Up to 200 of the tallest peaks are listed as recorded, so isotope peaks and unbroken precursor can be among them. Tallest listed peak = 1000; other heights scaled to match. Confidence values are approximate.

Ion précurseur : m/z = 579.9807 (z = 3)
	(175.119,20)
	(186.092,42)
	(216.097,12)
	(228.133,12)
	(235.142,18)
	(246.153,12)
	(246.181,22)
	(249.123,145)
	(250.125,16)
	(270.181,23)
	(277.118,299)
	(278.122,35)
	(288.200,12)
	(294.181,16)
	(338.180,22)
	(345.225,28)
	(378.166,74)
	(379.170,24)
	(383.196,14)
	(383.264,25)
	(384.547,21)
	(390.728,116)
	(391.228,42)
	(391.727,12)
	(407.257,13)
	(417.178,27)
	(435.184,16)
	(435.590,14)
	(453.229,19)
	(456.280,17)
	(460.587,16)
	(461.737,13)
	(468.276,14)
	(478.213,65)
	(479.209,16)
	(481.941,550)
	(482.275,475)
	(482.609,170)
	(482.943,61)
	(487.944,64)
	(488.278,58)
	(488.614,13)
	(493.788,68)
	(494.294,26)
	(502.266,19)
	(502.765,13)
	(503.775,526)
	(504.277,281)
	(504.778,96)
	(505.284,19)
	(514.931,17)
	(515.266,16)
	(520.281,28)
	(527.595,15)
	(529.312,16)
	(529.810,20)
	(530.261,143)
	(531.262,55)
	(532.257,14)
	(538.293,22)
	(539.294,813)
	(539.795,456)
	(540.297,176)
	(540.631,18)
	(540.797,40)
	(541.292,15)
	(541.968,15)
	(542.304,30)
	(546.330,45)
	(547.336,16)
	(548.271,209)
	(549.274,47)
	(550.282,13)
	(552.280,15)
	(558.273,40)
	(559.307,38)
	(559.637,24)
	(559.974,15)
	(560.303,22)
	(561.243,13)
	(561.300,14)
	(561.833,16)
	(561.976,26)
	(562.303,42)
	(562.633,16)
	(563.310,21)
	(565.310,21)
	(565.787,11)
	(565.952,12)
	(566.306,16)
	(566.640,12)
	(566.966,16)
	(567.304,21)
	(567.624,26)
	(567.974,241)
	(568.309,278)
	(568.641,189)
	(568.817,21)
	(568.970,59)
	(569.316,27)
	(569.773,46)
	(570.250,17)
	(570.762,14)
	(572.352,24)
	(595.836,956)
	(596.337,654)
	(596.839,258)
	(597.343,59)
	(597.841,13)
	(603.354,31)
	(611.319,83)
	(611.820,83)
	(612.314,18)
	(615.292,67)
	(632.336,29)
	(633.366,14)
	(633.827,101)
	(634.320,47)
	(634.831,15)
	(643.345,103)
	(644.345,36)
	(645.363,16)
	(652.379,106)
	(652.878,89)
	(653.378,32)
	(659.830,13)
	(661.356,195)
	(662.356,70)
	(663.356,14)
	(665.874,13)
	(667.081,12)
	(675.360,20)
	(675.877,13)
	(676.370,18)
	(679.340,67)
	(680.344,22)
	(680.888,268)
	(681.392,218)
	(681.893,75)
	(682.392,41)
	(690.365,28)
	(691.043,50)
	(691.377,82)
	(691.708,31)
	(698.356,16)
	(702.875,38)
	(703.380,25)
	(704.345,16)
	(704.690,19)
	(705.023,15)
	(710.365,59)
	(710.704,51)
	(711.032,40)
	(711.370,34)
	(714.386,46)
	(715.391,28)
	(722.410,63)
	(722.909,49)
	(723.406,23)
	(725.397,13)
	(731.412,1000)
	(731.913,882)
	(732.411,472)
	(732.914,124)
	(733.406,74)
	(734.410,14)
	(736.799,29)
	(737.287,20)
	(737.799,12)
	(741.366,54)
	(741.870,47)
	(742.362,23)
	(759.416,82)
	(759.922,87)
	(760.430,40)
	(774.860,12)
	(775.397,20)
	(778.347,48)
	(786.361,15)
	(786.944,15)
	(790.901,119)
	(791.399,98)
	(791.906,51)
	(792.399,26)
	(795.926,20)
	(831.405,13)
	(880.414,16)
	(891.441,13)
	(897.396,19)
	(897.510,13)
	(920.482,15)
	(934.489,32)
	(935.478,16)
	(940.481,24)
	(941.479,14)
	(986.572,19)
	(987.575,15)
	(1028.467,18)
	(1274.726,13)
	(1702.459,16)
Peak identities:
175.12 y1
246.15 y2
345.23 y3
572.35 y6
390.73 y8^2
503.78 y10^2
539.29 y11^2
595.84 y12^2
652.38 y13^2
680.89 y14^2
731.41 y15^2
487.94 y15^3
277.12 b2
378.17 b3
435.18 b4
548.27 b5
661.36 b6
722.41 y15-H2O^2
417.18 b4-H2O
530.26 b5-H2O
643.35 b6-H2O
714.39 b7-H2O
940.48 b9-H2O
249.12 a2
520.28 a5
228.13 int GAV
270.18 int AVV
250.13 a2 isotope
278.12 b2 isotope
379.17 b3 isotope
391.23 y8^2 isotope
391.73 y8^2 2nd isotope
488.28 y15^3 isotope
488.61 y15^3 2nd isotope
504.28 y10^2 isotope
504.78 y10^2 2nd isotope
505.28 y10^2 3rd isotope
531.26 b5-H2O isotope
539.80 y11^2 isotope
540.30 y11^2 2nd isotope
540.80 y11^2 3rd isotope
549.27 b5 isotope
550.28 b5 2nd isotope
596.34 y12^2 isotope
596.84 y12^2 2nd isotope
597.34 y12^2 3rd isotope
644.35 b6-H2O isotope
652.88 y13^2 isotope
653.38 y13^2 2nd isotope
662.36 b6 isotope
663.36 b6 2nd isotope
681.39 y14^2 isotope
681.89 y14^2 2nd isotope
682.39 y14^2 3rd isotope
715.39 b7-H2O isotope
722.91 y15-H2O^2 isotope
723.41 y15-H2O^2 2nd isotope
731.91 y15^2 isotope
732.41 y15^2 2nd isotope
732.91 y15^2 3rd isotope
941.48 b9-H2O isotope
Candidates, best first:
- FETGLLAPQ(deam)AHGAVVAR | near certain
Modified residues: deamidation on Q9 | Precursor mass error: -0.4 ppm | Intensity explained: 63% | Backbone bonds with an ion: 11 of 16 | Precursor neutral mass: 1736.920 Da | Order not shown by the fragments: F1-E2, P8-Q9, A10-H11, G12-V14

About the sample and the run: The protease used was trypsin. Recorded with CID fragmentation (instrument: LTQ Orbitrap Velos).